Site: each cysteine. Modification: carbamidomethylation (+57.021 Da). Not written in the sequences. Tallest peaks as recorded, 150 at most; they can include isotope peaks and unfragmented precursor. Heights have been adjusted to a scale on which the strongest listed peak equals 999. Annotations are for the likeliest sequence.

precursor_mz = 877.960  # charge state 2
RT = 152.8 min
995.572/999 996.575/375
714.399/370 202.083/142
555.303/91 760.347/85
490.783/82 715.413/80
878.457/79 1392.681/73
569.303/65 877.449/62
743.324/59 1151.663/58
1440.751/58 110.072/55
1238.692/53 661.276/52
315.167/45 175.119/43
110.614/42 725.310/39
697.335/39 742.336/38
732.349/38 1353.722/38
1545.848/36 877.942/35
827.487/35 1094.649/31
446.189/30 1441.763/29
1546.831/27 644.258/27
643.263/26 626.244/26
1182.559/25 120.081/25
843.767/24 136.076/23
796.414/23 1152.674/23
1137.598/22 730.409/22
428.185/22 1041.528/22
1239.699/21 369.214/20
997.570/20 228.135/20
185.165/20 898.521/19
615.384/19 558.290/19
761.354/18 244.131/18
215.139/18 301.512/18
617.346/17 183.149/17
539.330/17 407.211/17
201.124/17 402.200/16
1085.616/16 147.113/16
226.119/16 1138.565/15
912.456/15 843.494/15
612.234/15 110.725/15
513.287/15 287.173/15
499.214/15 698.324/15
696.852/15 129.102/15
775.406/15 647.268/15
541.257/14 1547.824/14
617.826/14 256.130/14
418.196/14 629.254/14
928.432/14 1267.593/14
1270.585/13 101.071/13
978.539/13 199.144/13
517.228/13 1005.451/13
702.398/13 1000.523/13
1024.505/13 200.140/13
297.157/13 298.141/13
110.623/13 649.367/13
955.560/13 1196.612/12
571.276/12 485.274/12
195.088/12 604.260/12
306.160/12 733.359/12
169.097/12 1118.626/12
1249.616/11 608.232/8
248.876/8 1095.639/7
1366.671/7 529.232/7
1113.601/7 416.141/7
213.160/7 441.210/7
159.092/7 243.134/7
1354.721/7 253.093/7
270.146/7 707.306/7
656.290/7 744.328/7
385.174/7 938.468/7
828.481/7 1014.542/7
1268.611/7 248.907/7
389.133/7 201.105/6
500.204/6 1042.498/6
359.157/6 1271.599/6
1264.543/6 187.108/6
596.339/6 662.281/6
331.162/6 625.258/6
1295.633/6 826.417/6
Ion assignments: 175.12 [y1 +R] | 306.16 [y2 +M] | 407.21 [y3 +T] | 617.35 [y5 +PL] | 714.40 [y6 +P] | 827.49 [y7 +L] | 898.52 [y8 +A] | 995.57 [y9 +P] | 1094.65 [y10 +V] | 1151.66 [y11 +G] | 1238.69 [y12 +S] | 1353.72 [y13 +D] | 1440.75 [y14 +S] | 202.08 [b2 +SN] | 315.17 [b3 +I] | 402.20 [b4 +S] | 517.23 [b5 +D] | 604.26 [b6 +S] | 661.28 [b7 +G] | 760.35 [b8 +V] | 928.43 [b10 +PA] | 1041.53 [b11 +L] | 1138.57 [b12 +P] | 978.54 [y9-NH3] | 297.16 [b3-H2O] | 298.14 [b3-NH3] | 385.17 [b4-NH3] | 499.21 [b5-H2O] | 500.20 [b5-NH3] | 643.26 [b7-H2O] | 644.26 [b7-NH3] | 742.34 [b8-H2O] | 743.32 [b8-NH3] | 1024.51 [b11-NH3] | 287.17 [a3] | 732.35 [a8] | 169.10 [internal PA] | 200.14 [internal NI-CO] | 201.12 [internal IS] | 215.14 [internal LT] | 226.12 [internal SGV-H2O] | 228.14 [internal NI] | 244.13 [internal SGV] | 359.16 [internal DSGV] | 662.28 [b7 isotope] | 733.36 [a8 isotope] | 744.33 [b8-NH3 isotope] | 761.35 [b8 isotope] | 996.58 [y9 isotope] | 997.57 [y9 2nd isotope] | 1152.67 [y11 isotope] | 1239.70 [y12 isotope] | 1354.72 [y13 isotope] | 1441.76 [y14 isotope]
Leading candidate: SNISDSGVPALPPLTMR - 0.99
Modifications: none
Calculated mass: 1753.9033 Da
Share of listed intensity explained: 62%
Termini: one end was not made by the enzyme

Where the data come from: Conditions of this sample: organism: Gallus gallus; fraction: high-pH fraction 7. Cleaved with trypsin. Spectra from Q Exactive, fragmentation method HCD.